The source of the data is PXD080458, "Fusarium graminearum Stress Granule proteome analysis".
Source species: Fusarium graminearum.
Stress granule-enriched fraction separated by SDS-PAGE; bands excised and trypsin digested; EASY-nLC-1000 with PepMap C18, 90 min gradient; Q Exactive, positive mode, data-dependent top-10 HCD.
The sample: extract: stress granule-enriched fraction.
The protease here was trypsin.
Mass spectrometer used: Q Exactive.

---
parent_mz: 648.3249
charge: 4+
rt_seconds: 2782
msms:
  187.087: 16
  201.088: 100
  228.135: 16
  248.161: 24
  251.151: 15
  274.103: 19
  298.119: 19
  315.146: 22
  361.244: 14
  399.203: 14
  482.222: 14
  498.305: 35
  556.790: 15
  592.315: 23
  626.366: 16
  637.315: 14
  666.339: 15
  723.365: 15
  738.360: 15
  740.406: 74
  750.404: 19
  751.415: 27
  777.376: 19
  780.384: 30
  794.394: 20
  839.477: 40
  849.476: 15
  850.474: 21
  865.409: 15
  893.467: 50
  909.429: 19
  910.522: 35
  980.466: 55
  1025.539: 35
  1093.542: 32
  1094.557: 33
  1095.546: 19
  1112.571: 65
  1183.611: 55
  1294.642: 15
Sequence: AEVQASHWALWQASDAVNQHLTK
Assignment confidence: almost certain, 99%
Modifications: none
Error: -0.7 ppm
Protein: AB hydrolase-1 domain-containing protein (FUG_LOCUS103955, A0A2H3FI18)
Taxon: Gibberella zeae
Order taken from the database: A1-E2, V3-W8, W11-Q12, T22-K23
Labelled peaks:
248.161  y2
361.244  y3
498.305  y4
626.366  y5
740.406  y6
839.477  y7
910.522  y8
1025.539  y9
1112.571  y10
556.790  y10++
1183.611  y11
592.315  y11++
201.088  b2
909.429  b8
980.466  b9
1093.542  b10
1094.557  y10-H2O
1095.546  y10-NH3
1294.642  y12-NH3
482.222  b5-NH3
228.135  VQ internal
251.151  HL internal
274.103  ASD internal
315.146  WQ internal